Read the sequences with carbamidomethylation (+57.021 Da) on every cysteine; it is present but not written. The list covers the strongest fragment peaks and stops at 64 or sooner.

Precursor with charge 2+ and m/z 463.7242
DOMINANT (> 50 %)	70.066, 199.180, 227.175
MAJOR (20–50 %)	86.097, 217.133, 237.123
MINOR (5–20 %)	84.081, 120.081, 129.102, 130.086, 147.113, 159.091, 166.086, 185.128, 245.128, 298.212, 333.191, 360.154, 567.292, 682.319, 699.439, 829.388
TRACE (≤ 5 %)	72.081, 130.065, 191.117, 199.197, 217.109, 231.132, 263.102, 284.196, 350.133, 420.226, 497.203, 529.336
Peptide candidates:
1) PFDFSWK, 0.99
Calculated monoisotopic mass: 925.4334 Da | Share of listed intensity explained: 41% | Backbone bonds with an ion: 6 of 6 | Species: Psylliodes chrysocephalus | Residues whose order the peaks leave open: none
Interpreted peaks: immonium P = 70.066; immonium K-NH3 = 84.081; immonium F = 120.081; y1-H2O = 129.102; y1-NH3 = 130.086; y1 = 147.113; immonium W = 159.091; a2 = 217.133; b2 = 245.128; y2 = 333.191; internal DFS = 350.133; b3 = 360.154; y3 = 420.226; internal FDFS = 497.203; y4 = 567.292; y5 = 682.319; y6 = 829.388

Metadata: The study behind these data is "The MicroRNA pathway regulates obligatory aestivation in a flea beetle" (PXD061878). Organism of origin: Psylliodes chrysocephalus. Sample conditions: material: whole body, adult females (pool of 4). Peptides were generated by digestion with trypsin. Fragmentation was carried out by HCD, with Q Exactive as the instrument.